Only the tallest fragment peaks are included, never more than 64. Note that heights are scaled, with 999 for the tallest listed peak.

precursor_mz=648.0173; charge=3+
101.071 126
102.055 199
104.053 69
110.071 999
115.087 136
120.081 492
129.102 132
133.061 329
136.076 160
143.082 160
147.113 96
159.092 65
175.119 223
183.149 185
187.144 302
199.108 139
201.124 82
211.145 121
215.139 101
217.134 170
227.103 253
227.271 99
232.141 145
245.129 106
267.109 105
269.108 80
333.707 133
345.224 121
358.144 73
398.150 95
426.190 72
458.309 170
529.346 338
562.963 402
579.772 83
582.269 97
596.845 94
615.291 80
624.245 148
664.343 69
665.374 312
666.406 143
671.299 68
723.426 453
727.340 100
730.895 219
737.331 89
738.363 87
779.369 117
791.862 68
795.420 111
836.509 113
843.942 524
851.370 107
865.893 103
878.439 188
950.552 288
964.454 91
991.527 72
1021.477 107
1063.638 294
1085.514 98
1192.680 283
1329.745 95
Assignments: 102.055 -> immonium E, 104.053 -> immonium M, 110.071 -> immonium H, 115.087 -> a2, 143.082 -> b2, 175.119 -> y1, 183.149 -> internal-IP-CO, 199.108 -> internal-PE-CO, 211.145 -> internal-IP, 227.103 -> internal-PE, 232.141 -> y2, 267.109 -> internal-HE, 269.108 -> internal-MH, 333.707 -> y6^2, 345.224 -> y3, 358.144 -> internal-PEM, 398.150 -> internal-EMH, 458.309 -> y4, 529.346 -> y5, 562.963 -> y15^3, 596.845 -> y11^2, 624.245 -> internal-PEMHE, 665.374 -> y12^2, 666.406 -> y6, 723.426 -> y7, 730.895 -> y13^2, 737.331 -> internal-PEMHEL, 795.420 -> y14^2, 836.509 -> y8, 843.942 -> y15^2, 950.552 -> y9, 1063.638 -> y10, 1192.680 -> y11, 1329.745 -> y12
Interpretation: AAIPEMHELNIGHAIIGR
Posterior probability: 0.50
Other contenders: AALPEMHELNIGHAIIGR 0.50
Observed mass: 1941.030 Da

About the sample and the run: Digested with trypsin. The peptide ions were fragmented by HCD.